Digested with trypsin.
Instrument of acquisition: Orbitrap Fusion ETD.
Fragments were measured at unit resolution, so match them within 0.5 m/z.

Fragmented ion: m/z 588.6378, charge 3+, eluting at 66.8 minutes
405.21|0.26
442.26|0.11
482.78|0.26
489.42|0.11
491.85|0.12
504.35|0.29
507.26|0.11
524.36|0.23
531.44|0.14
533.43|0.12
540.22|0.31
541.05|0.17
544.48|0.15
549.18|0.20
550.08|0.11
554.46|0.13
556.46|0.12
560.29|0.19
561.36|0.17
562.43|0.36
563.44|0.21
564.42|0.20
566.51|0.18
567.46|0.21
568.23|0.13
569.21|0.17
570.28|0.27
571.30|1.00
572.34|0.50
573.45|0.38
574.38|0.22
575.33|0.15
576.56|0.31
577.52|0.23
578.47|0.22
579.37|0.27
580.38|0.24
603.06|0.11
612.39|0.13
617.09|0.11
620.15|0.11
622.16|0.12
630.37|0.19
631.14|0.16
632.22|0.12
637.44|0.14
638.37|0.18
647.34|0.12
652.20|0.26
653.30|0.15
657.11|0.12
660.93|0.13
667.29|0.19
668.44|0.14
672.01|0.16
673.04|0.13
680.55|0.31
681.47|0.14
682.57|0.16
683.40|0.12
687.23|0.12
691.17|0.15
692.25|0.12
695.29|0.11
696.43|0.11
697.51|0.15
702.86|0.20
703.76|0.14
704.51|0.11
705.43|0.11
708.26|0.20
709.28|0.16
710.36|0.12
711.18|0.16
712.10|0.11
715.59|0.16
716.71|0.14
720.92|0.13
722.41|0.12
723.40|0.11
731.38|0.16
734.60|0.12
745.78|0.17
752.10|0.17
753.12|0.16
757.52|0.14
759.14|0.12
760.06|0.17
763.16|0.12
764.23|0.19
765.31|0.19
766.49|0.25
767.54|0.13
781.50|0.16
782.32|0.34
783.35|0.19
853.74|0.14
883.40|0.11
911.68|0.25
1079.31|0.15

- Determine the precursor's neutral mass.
  Using (m/z − 1.00728) × 3, the mass is 1762.892 Da.

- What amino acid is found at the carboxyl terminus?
  Arginine, written R.

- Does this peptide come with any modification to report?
  None.

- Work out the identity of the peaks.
  * 405.21 = y3 +TER
* 504.35 = y4 +V
* 667.29 = y5 +Y
* 782.32 = y6 +D
* 576.56 = y10++
* 682.57 = y12++ +PN
* 612.39 = b5
* 883.40 = b8 +GLT
* 442.26 = b8++
* 680.55 = b12++
* 540.22 = b10-H2O++
* 491.85 = y8++ or b9++
* 783.35 = y6 iso1

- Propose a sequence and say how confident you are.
  ITWPNGLTVDYVTER
Conf.: 0.99